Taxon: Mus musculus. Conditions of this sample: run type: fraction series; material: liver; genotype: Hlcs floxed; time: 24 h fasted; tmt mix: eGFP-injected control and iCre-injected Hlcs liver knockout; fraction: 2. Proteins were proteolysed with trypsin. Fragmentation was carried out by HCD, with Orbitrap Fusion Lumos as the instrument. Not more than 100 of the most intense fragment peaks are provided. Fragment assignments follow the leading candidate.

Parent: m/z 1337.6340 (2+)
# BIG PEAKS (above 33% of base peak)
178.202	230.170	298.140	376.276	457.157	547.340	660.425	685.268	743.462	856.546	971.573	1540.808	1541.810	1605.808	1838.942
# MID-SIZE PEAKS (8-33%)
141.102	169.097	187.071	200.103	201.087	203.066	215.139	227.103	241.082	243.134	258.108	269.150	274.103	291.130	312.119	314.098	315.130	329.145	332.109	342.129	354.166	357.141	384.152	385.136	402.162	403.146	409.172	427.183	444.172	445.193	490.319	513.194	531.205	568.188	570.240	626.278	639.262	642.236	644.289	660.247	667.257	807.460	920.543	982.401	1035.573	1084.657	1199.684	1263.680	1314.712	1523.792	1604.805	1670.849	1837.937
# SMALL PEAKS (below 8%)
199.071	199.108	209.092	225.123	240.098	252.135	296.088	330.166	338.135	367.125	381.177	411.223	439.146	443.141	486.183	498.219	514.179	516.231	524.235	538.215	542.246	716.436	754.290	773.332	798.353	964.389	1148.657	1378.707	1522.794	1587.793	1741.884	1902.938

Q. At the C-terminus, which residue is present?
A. K (lysine).

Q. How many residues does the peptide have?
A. Number of residues: 22.

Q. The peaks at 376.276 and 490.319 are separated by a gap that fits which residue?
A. Taking the difference yields 114.043, in agreement with asparagine (N), residue mass 114.043.

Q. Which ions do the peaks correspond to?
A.
215.139,a2
225.123,b2-H2O
230.170,whole tag
243.134,b2
274.103,int SDA
298.140,int EPA
314.098,int ESD-H2O
315.130,int DAQ
329.145,int AQE
330.166,b3
332.109,int ESD
342.129,int PED
376.276,y1
402.162,int SDAQ
403.146,int ESDA
427.183,b4-H2O
444.172,int DAQE
445.193,b4
457.157,int PEDD
490.319,y2
498.219,b5-H2O
516.231,b5
524.235,int PAEPE
547.340,y3
570.240,int PEDDL
626.278,b6-H2O
639.262,int PAEPED
644.289,b6
660.425,y4
685.268,int PEDDLD
743.462,y5-CH4SO
773.332,b7
807.460,y5
856.546,y6-CH4SO
920.543,y6
971.573,y7-CH4SO
1035.573,y7
1084.657,y8-CH4SO
1148.657,y8
1199.684,y9-CH4SO
1263.680,y9
1314.712,y10-CH4SO
1378.707,y10
1540.808,y12-CH4SO
1541.810,y12-CH4SO M+1
1604.805,y12
1605.808,y12 M+1
1837.937,y15-CH4SO
1838.942,y15-CH4SO M+1

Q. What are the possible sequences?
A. IESDAQEPAEPEDDLDIM(+15.99)LGNK(+229.16)
How sure: 99%

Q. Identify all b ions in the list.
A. b2, b3, b4, b5, b6 and b7.

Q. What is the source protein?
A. Eukaryotic translation initiation factor 2 subunit 2 (Eif2s2, Q99L45), residues 103 to 124.

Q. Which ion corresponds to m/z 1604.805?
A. The ion at m/z 1604.805 is y12, corresponding to the last 12 residues (PEDDLDIMLGNK), charge 1+.

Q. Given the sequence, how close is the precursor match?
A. m/z (calc) = 1337.6338; error = +0.2 ppm.